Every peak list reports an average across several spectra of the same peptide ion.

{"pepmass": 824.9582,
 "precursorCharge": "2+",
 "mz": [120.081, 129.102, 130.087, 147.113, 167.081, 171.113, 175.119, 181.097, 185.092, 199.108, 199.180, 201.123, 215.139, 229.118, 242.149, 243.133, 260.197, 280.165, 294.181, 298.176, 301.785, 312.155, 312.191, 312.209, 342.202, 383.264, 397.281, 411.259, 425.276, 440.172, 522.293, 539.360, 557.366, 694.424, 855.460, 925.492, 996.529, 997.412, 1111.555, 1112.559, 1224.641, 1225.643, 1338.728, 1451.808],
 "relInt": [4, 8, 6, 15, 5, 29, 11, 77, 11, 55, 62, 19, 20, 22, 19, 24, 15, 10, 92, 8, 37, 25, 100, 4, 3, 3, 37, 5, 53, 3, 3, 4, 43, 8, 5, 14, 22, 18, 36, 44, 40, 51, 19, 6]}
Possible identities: {"PTLIIDAAC[Carbamidomethyl]HPSILK": "99%"}
PTMs: carbamidomethylation on C9
Calculated mass: 1647.9018 Da
Matched intensity: 78%
Protein's organism: Escherichia coli
Assigned peaks: b3 at 312.191, b3-H2O at 294.181, b2-H2O at 181.097, b2 at 199.108, b4 at 425.276, y11 isotope at 1225.643, y10 isotope at 1112.559, y5 at 557.366, y11 at 1224.641, a4 at 397.281, y10 at 1111.555, a2 at 171.113, y9 at 996.529, ID internal at 229.118, TL internal at 215.139, SI internal at 201.123, y1 at 147.113, y2 at 260.197, y8 at 925.492, PS internal at 185.092, PSI-H2O internal at 280.165, y1-H2O at 129.102, y6 at 694.424, PSI internal at 298.176, y1-NH3 at 130.087, PSIL internal at 411.259, PS-H2O internal at 167.081, y5-H2O at 539.360, IID internal at 342.202, AAC[Carbamidomethyl]H internal at 440.172

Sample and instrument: Taxonomy: Escherichia coli. Note that fragmentation was by HCD.